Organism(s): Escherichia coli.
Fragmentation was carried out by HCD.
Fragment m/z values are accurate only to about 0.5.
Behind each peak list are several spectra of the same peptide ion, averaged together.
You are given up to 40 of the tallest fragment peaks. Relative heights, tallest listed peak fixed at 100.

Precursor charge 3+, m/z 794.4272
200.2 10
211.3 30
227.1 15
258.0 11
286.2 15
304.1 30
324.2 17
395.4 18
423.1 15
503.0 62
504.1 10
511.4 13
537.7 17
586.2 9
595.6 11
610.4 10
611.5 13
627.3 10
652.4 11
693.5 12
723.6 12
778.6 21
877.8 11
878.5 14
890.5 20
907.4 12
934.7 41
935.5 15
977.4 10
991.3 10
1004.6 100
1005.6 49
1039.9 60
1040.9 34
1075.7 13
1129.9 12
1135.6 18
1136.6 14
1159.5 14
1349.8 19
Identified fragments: 395.4 is y3, 778.6 is y7, 907.4 is y8, 1004.6 is y9, 503.0 is y9^2+, 1135.6 is y10, 1349.8 is y12, 934.7 is y17^2+, 991.3 is y18^2+, 1039.9 is y19^2+, 693.5 is y19^3+, 304.1 is b3, 890.5 is y8-NH3, 1005.6 is y9 iso1, 1136.6 is y10 iso1
Potential peptides:
1) SN(deam)TPIL(+6)VDGKDVMPEVNAVL(+6)EK [90%]
Elemental formula: C91[13C]12H173N25O36S
Calculated mass: 2380.2598 Da
Cleavages seen: 9 of 21
Protein's organism: Escherichia coli
Order not fixed by the main ion series: S1-T3, L6-K10, D11-V12, V16-V19, L20-K22